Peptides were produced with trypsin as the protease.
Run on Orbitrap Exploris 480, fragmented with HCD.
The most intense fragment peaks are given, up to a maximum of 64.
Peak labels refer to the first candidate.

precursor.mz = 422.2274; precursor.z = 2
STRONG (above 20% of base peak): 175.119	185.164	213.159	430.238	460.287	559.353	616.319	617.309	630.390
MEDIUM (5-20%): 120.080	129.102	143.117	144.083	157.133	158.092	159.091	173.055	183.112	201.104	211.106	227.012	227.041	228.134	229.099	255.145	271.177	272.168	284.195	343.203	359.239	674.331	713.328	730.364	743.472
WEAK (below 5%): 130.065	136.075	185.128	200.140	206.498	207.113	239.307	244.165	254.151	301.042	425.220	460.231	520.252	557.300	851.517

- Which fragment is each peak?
  y1 +R = 175.119, y2 +P = 272.168, y3 +A = 343.203, y4 +S = 430.238, y5 +W = 616.319, y6 +N = 730.364, b2 +LN = 228.134, y1-NH3 = 158.092, y2-NH3 = 255.145, y4-NH3(2+) = 207.113, y6-NH3 = 713.328, b2-NH3 = 211.106, a2 = 200.140, imm W = 159.091

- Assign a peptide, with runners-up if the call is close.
  LNWSAPR
Certainty: firm
Other possibilities: nothing close

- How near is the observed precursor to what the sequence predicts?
  Error +0.4 ppm vs. calculated m/z 422.2272.

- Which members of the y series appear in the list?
  y1, y2, y3, y4, y5 and y6.

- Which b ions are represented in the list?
  b2.

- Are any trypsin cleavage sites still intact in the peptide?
  Missed cleavages: none.